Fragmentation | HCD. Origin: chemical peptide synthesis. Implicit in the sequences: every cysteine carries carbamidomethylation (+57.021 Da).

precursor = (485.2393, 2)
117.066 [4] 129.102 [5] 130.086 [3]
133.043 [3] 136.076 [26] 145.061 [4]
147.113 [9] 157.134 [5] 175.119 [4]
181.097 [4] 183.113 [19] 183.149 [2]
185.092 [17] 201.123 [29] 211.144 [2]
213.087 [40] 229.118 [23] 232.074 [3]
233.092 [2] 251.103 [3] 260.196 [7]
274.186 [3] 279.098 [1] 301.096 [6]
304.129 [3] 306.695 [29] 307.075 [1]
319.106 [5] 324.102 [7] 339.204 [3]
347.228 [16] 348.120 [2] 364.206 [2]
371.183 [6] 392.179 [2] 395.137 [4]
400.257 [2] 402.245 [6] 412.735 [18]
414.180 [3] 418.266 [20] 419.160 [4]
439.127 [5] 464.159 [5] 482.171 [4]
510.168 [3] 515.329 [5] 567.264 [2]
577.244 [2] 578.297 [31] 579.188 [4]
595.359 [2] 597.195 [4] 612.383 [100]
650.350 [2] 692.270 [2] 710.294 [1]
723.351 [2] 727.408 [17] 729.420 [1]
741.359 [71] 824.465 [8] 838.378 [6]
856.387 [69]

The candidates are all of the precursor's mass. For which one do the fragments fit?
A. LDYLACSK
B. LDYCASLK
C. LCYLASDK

B
Matching the b and y ions to the spectrum gives 7 for A, 10 for B and 2 for C.

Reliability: near certain
Interpreted peaks:
y6+	741.359
y7+	856.387
y5+	578.297
a2+	201.123
immonium Y	136.076
b2+	229.118
y4+	418.266
y3+	347.228
y1+	147.113
y2+	260.196
internal-YC	324.102
y7-H2O+	838.378
y6++	371.183
internal-CAS-H2O	301.096
y1-H2O+	129.102
internal-CAS	319.106
internal-DYC	439.127
internal-YCA	395.137
internal-YCAS	482.171
y1-NH3+	130.086
internal-DYCA	510.168
internal-DY-CO	251.103
immonium C(cam)	133.043
internal-CA	232.074
y6-H2O+	723.351
y4-H2O+	400.257
b6-H2O+	692.270
b3+	392.179
internal-DY	279.098